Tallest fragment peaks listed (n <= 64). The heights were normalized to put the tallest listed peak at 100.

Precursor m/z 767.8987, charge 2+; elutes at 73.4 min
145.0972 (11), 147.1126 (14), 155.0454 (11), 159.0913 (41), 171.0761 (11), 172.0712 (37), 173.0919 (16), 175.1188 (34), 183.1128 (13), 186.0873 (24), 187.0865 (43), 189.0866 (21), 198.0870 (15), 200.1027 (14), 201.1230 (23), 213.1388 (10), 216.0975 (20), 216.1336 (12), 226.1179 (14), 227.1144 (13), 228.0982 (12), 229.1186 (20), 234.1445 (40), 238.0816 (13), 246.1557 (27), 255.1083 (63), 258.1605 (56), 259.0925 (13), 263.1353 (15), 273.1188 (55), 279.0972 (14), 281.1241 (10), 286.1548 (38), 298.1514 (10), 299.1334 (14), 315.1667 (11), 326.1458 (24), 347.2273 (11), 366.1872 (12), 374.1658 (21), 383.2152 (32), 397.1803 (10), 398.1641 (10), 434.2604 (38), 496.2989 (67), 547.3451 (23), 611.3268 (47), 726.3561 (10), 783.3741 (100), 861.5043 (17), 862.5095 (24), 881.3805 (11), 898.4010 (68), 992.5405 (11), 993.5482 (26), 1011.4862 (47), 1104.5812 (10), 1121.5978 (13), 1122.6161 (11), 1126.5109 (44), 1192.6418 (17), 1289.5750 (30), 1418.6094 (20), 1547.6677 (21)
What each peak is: 147.11 [y1]; 155.05 [b2-NH3]; 172.07 [b2]; 216.13 [y2-H2O]; 234.14 [y2]; 255.11 [b3-H2O]; 273.12 [b3]; 315.17 [SQV internal]; 326.15 [b4-H2O]; 347.23 [y3]; 397.18 [b5-H2O]; 398.16 [b5-NH3]; 434.26 [y4]; 547.35 [y5]; 861.50 [y8]; 992.54 [y9]
Possible identities: {"GNTAAQMSQVLSLSK": "99%"}
Mods: none
Formula: C63H111N19O23S
Intensity explained: 24%
Backbone bonds with an ion: 9 of 14
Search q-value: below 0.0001
Protein match: Serpin B6 (SERPINB6, A0A9L0SEM8)
Position in protein: 155-169
Order taken from the database: G1-N2, A4-Q6, S8-V10

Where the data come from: The sample derives from Equus caballus. The enzyme used for digestion was trypsin. Ions fragmented via HCD.